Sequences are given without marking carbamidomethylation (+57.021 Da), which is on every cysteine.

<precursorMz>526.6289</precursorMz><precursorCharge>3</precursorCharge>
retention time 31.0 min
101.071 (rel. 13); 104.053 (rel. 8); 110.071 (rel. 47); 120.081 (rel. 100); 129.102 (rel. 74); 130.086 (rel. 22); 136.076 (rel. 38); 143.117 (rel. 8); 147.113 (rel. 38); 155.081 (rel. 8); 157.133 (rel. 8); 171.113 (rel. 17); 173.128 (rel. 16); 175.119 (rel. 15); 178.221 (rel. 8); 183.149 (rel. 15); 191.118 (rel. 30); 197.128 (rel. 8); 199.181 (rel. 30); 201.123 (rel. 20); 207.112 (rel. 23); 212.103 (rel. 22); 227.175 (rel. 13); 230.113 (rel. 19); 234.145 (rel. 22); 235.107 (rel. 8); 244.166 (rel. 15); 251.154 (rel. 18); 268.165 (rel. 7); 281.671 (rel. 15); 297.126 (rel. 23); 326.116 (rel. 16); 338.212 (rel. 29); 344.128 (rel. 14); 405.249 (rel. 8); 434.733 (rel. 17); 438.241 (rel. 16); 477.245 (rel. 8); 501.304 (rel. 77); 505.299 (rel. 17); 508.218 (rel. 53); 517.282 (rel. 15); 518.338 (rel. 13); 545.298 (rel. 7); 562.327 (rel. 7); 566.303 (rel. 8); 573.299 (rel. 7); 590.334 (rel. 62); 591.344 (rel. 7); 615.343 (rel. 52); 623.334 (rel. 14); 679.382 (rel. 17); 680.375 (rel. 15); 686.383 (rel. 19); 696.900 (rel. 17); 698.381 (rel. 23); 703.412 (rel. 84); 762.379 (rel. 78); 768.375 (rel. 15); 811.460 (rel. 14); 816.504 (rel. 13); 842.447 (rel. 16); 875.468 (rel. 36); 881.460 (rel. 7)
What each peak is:
b6	703.412
y7	762.379
y5	501.304
y1-H2O	129.102
b5	590.334
y6	615.343
Y immonium	136.076
y1	147.113
y8	875.468
int. LI-CO	199.181
y7-CH4SO	698.381
y1-NH3	130.086
int. NP	212.103
y2	234.145
int. IS	201.123
b6-NH3	686.383
y5 2+	251.154
y12 2+	696.900
parent-CH4SO 3+	505.299
int. GI	171.113
y8 2+	438.241
int. IS-CO	173.128
y8-CH4SO	811.460
int. LI	227.175
int. KYLI	518.338
Q immonium	101.071
b7	816.504
M immonium	104.053
int. GI-CO	143.117
int. PG	155.081
int. KYL	405.249
b4	477.245
b5-NH3	573.299
int. PGI	268.165
b5 13C	591.344
a5	562.327
Plausible peptides: {"GQKYLIIM(+15.99)NPGISK": 0.99}
Elemental formula: C71H120N18O20S
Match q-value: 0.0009
Neutral mass: 1576.865 Da
Termini: one end was not made by the enzyme

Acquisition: Sample details: run type: standard; material: synthetic tryptic peptide pool. MS instrument: Orbitrap Fusion ETD | fragmentation: HCD. Material: synthetic peptides.